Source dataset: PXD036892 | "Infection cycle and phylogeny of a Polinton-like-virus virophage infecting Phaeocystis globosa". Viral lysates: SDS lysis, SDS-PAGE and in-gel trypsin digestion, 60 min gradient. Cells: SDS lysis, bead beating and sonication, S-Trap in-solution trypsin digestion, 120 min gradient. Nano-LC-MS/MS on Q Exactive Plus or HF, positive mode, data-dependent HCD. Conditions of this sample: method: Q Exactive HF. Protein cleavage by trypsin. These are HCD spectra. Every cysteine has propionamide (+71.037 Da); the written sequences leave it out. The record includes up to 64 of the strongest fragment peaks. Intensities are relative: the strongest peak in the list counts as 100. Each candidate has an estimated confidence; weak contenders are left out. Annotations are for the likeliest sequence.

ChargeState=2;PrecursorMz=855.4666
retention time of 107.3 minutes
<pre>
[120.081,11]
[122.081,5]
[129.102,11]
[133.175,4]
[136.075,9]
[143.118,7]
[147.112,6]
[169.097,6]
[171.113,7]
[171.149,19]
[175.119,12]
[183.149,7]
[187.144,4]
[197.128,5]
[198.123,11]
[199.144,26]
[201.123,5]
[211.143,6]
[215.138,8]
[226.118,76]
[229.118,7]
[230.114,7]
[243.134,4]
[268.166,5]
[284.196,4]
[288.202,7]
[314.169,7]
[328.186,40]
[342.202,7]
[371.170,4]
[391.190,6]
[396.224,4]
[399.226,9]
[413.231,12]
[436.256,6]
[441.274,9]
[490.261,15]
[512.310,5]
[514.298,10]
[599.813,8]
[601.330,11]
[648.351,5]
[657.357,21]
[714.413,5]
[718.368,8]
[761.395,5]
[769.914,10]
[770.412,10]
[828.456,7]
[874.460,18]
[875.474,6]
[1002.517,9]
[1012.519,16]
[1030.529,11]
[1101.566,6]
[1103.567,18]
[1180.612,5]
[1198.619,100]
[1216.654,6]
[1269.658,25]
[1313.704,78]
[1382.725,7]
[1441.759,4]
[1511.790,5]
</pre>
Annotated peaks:
y1 175.119
y2 288.202
y4 514.298
y8 1030.529
y9 1101.566
y10 1198.619
y10^2 599.813
y11 1269.658
y13 1511.790
b2 199.144
b3 328.186
b4 441.274
b5 512.310
y10-H2O 1180.612
a2 171.149
int. EIA 314.169
int. VEI 342.202
int. NLAP 396.224
Rank 1: VVEIAPAW(diox)NLAPELR
Probability correct: 0.85
Other possibilities: another sequence or form (confidence 0.15)
Modifications: dioxidation on W8 | Calculated monoisotopic mass: 1708.9148 Da | Precursor error: +2.2 ppm | Matched intensity: 38% | Bonds covered: 9 of 14 | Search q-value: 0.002 | Neutral mass: 1708.919 Da | Residues whose order the peaks leave open: W8-A11, P12-E13